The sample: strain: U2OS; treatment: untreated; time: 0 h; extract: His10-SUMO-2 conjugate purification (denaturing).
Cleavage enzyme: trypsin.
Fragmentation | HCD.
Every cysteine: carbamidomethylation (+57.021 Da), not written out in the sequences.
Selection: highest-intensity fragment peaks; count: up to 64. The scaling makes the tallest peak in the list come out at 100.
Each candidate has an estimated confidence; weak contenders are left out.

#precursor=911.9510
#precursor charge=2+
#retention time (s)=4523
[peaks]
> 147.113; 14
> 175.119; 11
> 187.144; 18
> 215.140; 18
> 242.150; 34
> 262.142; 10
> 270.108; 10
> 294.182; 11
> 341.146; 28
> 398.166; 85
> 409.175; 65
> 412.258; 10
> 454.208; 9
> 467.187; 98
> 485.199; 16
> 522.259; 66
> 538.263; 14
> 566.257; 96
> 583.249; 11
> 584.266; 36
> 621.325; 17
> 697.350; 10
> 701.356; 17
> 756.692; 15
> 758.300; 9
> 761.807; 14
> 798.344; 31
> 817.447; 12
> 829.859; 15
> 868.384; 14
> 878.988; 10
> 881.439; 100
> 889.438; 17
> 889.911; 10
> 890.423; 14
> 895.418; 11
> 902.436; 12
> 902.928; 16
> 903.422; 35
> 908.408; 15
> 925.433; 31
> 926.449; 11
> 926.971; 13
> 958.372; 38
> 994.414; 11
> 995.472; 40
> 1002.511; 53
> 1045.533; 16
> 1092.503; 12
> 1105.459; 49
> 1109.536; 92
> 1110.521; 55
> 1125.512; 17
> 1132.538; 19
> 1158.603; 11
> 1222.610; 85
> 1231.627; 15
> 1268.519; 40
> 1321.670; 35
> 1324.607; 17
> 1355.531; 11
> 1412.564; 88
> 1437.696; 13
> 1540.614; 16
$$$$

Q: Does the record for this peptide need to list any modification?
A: Yes. Modification list: oxidation on M15.

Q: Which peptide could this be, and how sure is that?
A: {"QGTAGSVINNPYVIM[Oxidation]DK": 0.99}

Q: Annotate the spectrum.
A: {"y1": 147.113, "y2": 262.142, "b3-NH3": 270.108, "b4-NH3": 341.146, "b5-NH3": 398.166, "y3": 409.175, "b6-NH3": 485.199, "y4": 522.259, "b7-NH3": 584.266, "y5": 621.325, "b8-NH3": 697.350, "y7-CH4SO": 817.447, "y7": 881.439, "b10-NH3": 925.433, "y8": 995.472, "y9-CH4SO": 1045.533, "y9-NH3": 1092.503, "y9": 1109.536, "y10": 1222.610, "y11": 1321.670}

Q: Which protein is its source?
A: YEATS domain-containing protein 2 (YEATS2, Q9ULM3), residues 488 to 504.

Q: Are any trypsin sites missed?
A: No.

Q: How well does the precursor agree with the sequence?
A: With a calculated m/z of 911.9538, the error comes to -3.1 ppm.

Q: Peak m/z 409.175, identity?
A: mz=409.175; ion=y3; description=the last 3 residues (MDK), charge 1+